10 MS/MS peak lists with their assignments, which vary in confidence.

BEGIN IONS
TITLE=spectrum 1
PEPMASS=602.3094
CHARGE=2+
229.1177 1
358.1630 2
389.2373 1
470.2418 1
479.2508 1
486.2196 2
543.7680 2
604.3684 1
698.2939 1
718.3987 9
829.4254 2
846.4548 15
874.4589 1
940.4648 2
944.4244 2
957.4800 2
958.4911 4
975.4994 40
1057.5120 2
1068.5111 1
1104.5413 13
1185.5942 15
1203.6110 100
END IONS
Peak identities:
| m/z | ion |
|---|---|
| 389.24 | y_3 |
| 718.40 | y_5 |
| 846.45 | y_6 |
| 975.50 | y_7 |
| 1104.54 | y_8 |
| 229.12 | b_2 |
| 358.16 | b_3 |
| 486.22 | b_4 |
| 944.42 | b_7 |
| 1057.51 | b_8 |
| 829.43 | y_6-NH3 |
| 957.48 | y_7-H2O |
| 479.25 | y_7-H2O++ |
| 543.77 | y_8-H2O++ |
| 1203.61 | prec |
Candidate sequences: {"VEEQDK[hydroxyisobutyryl]EIK": "90%"}
Share of listed intensity explained: 87%
Bonds covered: 7 of 8
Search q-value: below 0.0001
Order taken from the database: D5-K6

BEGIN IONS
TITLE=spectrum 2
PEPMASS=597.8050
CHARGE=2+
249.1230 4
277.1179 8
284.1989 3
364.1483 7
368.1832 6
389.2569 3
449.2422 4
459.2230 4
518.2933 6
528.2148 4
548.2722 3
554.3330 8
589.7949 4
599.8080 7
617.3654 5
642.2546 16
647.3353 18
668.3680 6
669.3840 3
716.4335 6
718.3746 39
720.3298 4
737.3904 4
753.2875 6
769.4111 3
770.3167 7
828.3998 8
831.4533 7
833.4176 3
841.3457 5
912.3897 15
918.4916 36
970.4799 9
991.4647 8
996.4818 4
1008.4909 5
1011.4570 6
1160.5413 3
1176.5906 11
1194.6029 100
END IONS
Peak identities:
| m/z | ion |
|---|---|
| 389.26 | y_2 |
| 518.29 | y_3 |
| 647.34 | y_4 |
| 718.37 | y_5 |
| 831.45 | y_6 |
| 918.49 | y_7 |
| 277.12 | b_2 |
| 364.15 | b_3 |
| 548.27 | b_5 |
| 459.22 | b_4-H2O |
| 249.12 | a_2 |
| 1194.60 | prec |
Candidate sequences: {"FESLAEEK[hydroxyisobutyryl]R": "90%"}
Share of listed intensity explained: 57%
Bonds covered: 6 of 8
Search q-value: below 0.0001
Order taken from the database: F1-E2, K8-R9

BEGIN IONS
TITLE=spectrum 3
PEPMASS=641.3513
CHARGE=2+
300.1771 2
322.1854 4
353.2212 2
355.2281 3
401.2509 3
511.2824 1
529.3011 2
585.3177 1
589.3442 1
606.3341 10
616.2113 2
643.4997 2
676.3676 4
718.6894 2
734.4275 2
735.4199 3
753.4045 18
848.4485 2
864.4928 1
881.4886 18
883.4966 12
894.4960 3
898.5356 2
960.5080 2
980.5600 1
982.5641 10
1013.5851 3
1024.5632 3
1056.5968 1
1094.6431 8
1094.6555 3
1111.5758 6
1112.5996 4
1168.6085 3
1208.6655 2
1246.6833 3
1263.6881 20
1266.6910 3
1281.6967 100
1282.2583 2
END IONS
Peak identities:
| m/z | ion |
|---|---|
| 322.19 | y_2 |
| 606.33 | y_5 |
| 753.40 | y_6 |
| 1024.56 | y_8 |
| 1111.58 | y_9 |
| 1168.61 | y_10 |
| 529.30 | b_5 |
| 676.37 | b_6 |
| 960.51 | b_9 |
| 511.28 | b_5-H2O |
| 1281.70 | prec |
Candidate sequences: {"LGSGK[hydroxyisobutyryl]FGQVFR": "85%"}
Share of listed intensity explained: 55%
Bonds covered: 6 of 10
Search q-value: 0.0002
Order taken from the database: G4-K5, G7-V9, F10-R11

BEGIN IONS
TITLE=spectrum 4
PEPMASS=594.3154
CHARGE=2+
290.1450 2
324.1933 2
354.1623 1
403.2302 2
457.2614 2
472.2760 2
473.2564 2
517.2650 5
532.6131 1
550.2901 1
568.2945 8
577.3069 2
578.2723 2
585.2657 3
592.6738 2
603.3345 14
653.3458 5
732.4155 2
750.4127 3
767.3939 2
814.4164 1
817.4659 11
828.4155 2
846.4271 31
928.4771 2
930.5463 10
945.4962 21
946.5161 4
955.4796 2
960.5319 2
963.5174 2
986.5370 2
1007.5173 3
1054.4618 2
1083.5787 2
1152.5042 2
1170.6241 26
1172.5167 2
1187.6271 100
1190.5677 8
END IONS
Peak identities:
| m/z | ion |
|---|---|
| 290.15 | y_2 |
| 403.23 | y_3 |
| 517.27 | y_4 |
| 846.43 | y_6 |
| 945.50 | y_7 |
| 473.26 | y_7++ |
| 828.42 | y_6-H2O |
| 928.48 | y_7-NH3 |
| 324.19 | b_3-H2O |
| 653.35 | b_5-H2O |
| 767.39 | b_6-H2O |
| 1187.63 | prec |
Candidate sequences: {"ELVDK[hydroxyisobutyryl]NIDR": "90%"}
Share of listed intensity explained: 59%
Bonds covered: 5 of 8
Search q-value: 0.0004
Order taken from the database: E1-L2, D4-K5, D8-R9

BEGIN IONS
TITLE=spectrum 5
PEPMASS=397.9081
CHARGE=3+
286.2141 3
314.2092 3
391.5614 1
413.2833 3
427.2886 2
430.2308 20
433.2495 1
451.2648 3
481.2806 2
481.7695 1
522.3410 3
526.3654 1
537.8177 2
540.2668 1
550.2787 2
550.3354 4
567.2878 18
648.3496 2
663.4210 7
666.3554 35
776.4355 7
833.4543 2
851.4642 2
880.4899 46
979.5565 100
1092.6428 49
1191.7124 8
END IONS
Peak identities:
| m/z | ion |
|---|---|
| 430.23 | y_4 |
| 567.29 | y_5 |
| 666.36 | y_6 |
| 880.49 | y_7 |
| 979.56 | y_8 |
| 1092.64 | y_9 |
| 526.37 | b_4 |
| 648.35 | y_6-H2O |
| 481.28 | y_8-H2O++ |
| 481.77 | y_8-NH3++ |
| 537.82 | y_9-H2O++ |
| 1191.71 | prec |
| 286.21 | int. VK[hydroxyisobutyryl]-CO |
| 314.21 | int. VK[hydroxyisobutyryl] |
| 427.29 | int. LVK[hydroxyisobutyryl] |
| 451.26 | int. K[hydroxyisobutyryl]VH |
| 550.34 | int. VK[hydroxyisobutyryl]VH |
Candidate sequences: {"VLVK[hydroxyisobutyryl]VHPEGK": "90%"}
Share of listed intensity explained: 91%
Bonds covered: 6 of 9
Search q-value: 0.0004
Order taken from the database: P7-K10

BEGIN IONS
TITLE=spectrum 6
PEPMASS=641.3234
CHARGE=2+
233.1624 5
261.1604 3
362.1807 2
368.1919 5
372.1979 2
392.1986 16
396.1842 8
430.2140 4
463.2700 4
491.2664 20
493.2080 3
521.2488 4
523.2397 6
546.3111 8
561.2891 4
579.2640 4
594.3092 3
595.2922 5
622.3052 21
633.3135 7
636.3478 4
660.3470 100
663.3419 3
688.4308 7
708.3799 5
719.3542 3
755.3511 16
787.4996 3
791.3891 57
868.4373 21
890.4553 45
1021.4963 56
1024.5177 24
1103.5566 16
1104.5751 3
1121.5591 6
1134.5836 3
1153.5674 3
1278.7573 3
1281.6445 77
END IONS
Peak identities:
| m/z | ion |
|---|---|
| 660.35 | y_6 |
| 791.39 | y_7 |
| 890.46 | y_8 |
| 1021.50 | y_9 |
| 1134.58 | y_10 |
| 261.16 | b_2 |
| 392.20 | b_3 |
| 491.27 | b_4 |
| 622.31 | b_5 |
| 719.35 | b_6 |
| 233.16 | a_2 |
| 463.27 | a_4 |
| 594.31 | a_5 |
| 1281.64 | prec |
Candidate sequences: {"FLMVMPGMISR": "90%"}
Share of listed intensity explained: 70%
Bonds covered: 6 of 10
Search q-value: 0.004
Order taken from the database: G7-R11

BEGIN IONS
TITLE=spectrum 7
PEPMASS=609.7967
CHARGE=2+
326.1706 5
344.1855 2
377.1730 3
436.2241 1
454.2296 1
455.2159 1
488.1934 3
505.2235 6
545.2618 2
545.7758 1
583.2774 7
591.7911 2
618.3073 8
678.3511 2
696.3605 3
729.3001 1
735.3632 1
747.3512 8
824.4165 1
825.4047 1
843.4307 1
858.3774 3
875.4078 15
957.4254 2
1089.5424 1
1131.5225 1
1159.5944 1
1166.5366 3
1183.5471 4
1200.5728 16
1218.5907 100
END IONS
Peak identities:
| m/z | ion |
|---|---|
| 505.22 | y_4 |
| 618.31 | y_5 |
| 747.35 | y_6 |
| 875.41 | y_7 |
| 1089.54 | y_8 |
| 344.19 | b_2 |
| 488.19 | y_4-NH3 |
| 858.38 | y_7-NH3 |
| 326.17 | b_2-H2O |
| 454.23 | b_3-H2O |
| 455.22 | b_3-NH3 |
| 583.28 | b_4-H2O |
| 696.36 | b_5-H2O |
| 824.42 | b_6-H2O |
| 825.40 | b_6-NH3 |
| 1218.59 | prec |
Candidate sequences: {"EK[hydroxyisobutyryl]QELQDDK": "90%"}
Share of listed intensity explained: 80%
Bonds covered: 5 of 8
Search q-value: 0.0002
Order taken from the database: Q6-K9

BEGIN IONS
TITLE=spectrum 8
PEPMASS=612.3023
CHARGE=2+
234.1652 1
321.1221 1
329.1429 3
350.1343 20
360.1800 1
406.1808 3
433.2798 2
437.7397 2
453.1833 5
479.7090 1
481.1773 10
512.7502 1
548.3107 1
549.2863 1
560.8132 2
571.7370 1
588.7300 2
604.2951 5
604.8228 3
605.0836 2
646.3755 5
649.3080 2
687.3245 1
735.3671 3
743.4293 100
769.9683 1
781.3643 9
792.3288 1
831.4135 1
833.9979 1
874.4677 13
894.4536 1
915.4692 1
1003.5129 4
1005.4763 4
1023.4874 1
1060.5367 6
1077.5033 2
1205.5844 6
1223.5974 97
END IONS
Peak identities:
| m/z | ion |
|---|---|
| 646.38 | y_5 |
| 743.43 | y_6 |
| 874.47 | y_7 |
| 437.74 | y_7++ |
| 1003.51 | y_8 |
| 1060.54 | y_9 |
| 350.13 | b_3 |
| 481.18 | b_4 |
| 792.33 | b_7 |
| 1077.50 | b_9 |
| 453.18 | a_4 |
| 1223.60 | prec |
Candidate sequences: {"YGEMPVDK[hydroxyisobutyryl]AK": "70%", "YGEMPVDKAK[hydroxyisobutyryl]": "15%"}

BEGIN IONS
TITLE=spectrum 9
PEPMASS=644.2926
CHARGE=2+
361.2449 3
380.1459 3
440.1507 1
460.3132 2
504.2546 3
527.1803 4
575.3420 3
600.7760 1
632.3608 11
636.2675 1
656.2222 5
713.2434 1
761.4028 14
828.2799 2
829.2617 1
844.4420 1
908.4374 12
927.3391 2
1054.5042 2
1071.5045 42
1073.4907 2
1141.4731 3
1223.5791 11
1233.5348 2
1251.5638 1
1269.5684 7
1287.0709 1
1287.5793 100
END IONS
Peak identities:
| m/z | ion |
|---|---|
| 361.24 | y_2 |
| 460.31 | y_3 |
| 575.34 | y_4 |
| 632.36 | y_5 |
| 761.40 | y_6 |
| 908.44 | y_7 |
| 1071.50 | y_8 |
| 600.78 | y_9++ |
| 380.15 | b_3 |
| 527.18 | b_4 |
| 656.22 | b_5 |
| 713.24 | b_6 |
| 927.34 | b_8 |
| 1141.47 | b_9 |
| 844.44 | y_7-CH4SO |
| 1287.58 | prec |
| 440.15 | int. EYM[Oxidation] |
Candidate sequences: {"SEYM[Oxidation]EGDVK[hydroxyisobutyryl]K": "90%"}
Share of listed intensity explained: 87%
Bonds covered: 9 of 9
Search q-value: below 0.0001
Order taken from the database: none

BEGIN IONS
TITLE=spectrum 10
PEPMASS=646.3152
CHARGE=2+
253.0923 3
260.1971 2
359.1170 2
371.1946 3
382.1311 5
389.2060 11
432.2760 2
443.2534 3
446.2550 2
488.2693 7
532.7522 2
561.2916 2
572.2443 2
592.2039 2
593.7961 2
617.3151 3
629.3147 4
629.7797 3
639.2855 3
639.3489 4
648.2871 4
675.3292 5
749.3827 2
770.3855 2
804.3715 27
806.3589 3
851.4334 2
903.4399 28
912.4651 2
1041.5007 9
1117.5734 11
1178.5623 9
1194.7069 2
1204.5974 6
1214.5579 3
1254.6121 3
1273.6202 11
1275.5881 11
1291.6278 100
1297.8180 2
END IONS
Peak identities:
| m/z | ion |
|---|---|
| 260.20 | y_2 |
| 446.26 | y_4 |
| 561.29 | y_5 |
| 675.33 | y_6 |
| 804.37 | y_7 |
| 903.44 | y_8 |
| 1117.57 | y_9 |
| 1204.60 | y_10 |
| 389.21 | b_3 |
| 488.27 | b_4 |
| 617.32 | b_5 |
| 593.80 | y_10-H2O++ |
| 371.19 | b_3-H2O |
| 1291.63 | prec |
| 359.12 | int. END |
Candidate sequences: {"SSK[hydroxyisobutyryl]VENDGELK": "90%"}
Share of listed intensity explained: 68%
Bonds covered: 8 of 10
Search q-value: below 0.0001
Order taken from the database: G8-E9, L10-K11

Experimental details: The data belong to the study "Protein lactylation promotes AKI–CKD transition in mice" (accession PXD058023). organism=Mus musculus. Digestion was done with trypsin. Instrument used: timsTOF Pro. Peaks come from MaxQuant's processed lists, in which most multiply charged fragments are given as 1+.